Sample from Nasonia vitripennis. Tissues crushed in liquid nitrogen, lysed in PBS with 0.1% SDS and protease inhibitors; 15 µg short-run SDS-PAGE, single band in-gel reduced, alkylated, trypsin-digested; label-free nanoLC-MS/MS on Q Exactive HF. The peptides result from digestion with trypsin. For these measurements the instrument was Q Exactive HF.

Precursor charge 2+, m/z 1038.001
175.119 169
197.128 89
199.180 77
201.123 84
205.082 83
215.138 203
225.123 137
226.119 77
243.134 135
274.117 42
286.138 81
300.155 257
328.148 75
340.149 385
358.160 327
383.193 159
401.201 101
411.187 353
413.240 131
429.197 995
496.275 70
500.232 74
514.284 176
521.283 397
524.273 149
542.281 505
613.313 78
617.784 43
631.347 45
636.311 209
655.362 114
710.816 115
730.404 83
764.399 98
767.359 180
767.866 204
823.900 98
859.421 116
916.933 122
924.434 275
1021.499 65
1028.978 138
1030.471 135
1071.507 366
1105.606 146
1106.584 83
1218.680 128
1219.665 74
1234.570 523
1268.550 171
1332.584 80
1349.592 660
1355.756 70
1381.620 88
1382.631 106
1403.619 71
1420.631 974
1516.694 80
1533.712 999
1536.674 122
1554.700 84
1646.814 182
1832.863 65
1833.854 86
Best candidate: EIDAILADYFC(cam)KDFQAR (99%)
Modifications: carbamidomethylation on C11
Formula: C93H139N23O29S
Calculated mass: 2073.9830 Da
Cleavages seen: 13 of 16
Neutral mass: 2073.987 Da
Residues whose order the peaks leave open: E1-I2, F14-A16
Peak annotations: [(175.119, "y1 +R"), (521.283, "y4 +FQA"), (636.311, "y5 +D"), (764.399, "y6 +K"), (924.434, "y7 +C(cam)"), (1071.507, "y8 +F"), (1234.570, "y9 +Y"), (617.784, "y9(2+)"), (1349.592, "y10 +D"), (1420.631, "y11 +A"), (710.816, "y11(2+)"), (1533.712, "y12 +L"), (767.359, "y12(2+)"), (823.900, "y13(2+) +I"), (859.421, "y14(2+) +A"), (1832.863, "y15 +D"), (916.933, "y15(2+)"), (243.134, "b2 +EI"), (358.160, "b3 +D"), (429.197, "b4 +A"), (542.281, "b5 +I"), (655.362, "b6 +L"), (1554.700, "b13"), (1516.694, "y12-NH3"), (225.123, "b2-H2O"), (340.149, "b3-H2O"), (411.187, "b4-H2O"), (524.273, "b5-H2O"), (215.138, "a2"), (401.201, "a4"), (514.284, "a5"), (300.155, "int IDA"), (413.240, "int IDAI"), (767.866, "y12(2+) M+1"), (1833.854, "y15 M+1")]